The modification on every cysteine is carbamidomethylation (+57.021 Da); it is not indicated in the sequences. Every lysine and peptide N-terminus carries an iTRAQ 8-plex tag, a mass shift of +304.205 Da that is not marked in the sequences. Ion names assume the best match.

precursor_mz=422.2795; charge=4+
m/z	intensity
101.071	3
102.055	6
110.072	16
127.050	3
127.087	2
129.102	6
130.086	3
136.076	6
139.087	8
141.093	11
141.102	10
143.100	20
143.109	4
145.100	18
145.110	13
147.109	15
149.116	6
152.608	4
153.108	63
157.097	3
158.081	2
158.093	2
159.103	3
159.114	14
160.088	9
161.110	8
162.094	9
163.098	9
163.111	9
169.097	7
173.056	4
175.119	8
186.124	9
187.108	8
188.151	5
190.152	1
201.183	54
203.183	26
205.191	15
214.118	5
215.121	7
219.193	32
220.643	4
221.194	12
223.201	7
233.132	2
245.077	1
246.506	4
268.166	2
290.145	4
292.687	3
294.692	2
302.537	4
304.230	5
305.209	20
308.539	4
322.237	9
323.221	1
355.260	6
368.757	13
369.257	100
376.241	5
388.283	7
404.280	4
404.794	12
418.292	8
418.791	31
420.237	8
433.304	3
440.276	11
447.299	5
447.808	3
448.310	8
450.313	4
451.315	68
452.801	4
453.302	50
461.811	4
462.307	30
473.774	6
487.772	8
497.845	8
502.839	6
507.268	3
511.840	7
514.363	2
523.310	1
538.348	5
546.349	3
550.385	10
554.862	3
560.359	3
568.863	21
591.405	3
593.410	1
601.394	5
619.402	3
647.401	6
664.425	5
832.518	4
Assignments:
305.209: tag ion
369.257: b_1++
418.791: b_2++
433.304: y_1-H2O
451.315: y_1
453.302: b_3-H2O++
462.307: b_3++
502.839: b_4-H2O++
511.840: b_4++
550.385: y_2
568.863: b_5++
647.401: y_3-NH3
664.425: y_3
832.518: y_5-H2O
Peptide: KVSVNVK
Match confidence: very high
Mods: only the fixed ones
Formula: C55[13C]21H136N19[15N]3O19
Calculated mass: 1685.0968 Da
Precursor mass error: -4.7 ppm
Bonds covered: 6 of 6
Protein's organism: Homo sapiens
Observed mass: 1685.089 Da
Residues whose order the peaks leave open: none

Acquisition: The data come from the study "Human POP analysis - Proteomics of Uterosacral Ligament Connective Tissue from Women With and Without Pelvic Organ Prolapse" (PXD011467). The origin of the sample is Homo sapiens. Sample conditions: material: uterosacral ligament connective tissue. Proteolysis was carried out with trypsin. MS instrument: Q Exactive.